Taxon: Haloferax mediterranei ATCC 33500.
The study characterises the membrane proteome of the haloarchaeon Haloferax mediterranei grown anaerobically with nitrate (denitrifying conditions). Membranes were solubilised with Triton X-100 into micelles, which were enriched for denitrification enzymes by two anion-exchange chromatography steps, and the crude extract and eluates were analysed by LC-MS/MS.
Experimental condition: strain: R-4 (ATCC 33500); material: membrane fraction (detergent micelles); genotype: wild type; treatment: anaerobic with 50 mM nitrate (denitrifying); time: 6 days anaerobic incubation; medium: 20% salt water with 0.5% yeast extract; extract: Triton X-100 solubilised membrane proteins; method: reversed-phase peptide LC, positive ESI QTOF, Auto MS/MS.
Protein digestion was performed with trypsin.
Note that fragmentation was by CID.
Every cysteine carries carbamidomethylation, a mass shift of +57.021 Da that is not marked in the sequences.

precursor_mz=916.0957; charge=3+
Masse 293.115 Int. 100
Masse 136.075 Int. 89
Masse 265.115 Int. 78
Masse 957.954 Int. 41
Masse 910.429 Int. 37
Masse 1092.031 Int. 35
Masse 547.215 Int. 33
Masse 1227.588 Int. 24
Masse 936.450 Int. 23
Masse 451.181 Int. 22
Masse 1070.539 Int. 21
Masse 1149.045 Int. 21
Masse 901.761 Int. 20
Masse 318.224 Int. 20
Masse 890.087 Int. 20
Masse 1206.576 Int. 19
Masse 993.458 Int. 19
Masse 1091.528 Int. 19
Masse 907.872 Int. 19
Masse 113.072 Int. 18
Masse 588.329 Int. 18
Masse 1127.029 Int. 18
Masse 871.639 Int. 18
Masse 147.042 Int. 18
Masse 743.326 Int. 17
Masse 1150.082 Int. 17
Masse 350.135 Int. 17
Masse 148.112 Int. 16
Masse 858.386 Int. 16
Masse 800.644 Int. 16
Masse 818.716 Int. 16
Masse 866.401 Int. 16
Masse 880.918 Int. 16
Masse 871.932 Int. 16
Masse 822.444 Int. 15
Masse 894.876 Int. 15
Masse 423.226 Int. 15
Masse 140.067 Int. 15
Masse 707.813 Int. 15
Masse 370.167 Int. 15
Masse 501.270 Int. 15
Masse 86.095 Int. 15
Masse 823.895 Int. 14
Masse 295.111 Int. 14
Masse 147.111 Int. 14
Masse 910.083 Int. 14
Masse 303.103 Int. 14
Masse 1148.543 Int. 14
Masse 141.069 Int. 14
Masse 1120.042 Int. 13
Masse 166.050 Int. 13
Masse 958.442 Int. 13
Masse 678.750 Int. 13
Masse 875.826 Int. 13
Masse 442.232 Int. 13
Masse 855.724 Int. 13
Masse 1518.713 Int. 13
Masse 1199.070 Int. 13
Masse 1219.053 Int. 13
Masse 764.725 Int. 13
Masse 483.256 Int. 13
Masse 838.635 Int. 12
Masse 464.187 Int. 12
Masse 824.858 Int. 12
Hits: unknown
Observed mass: 2745.265 Da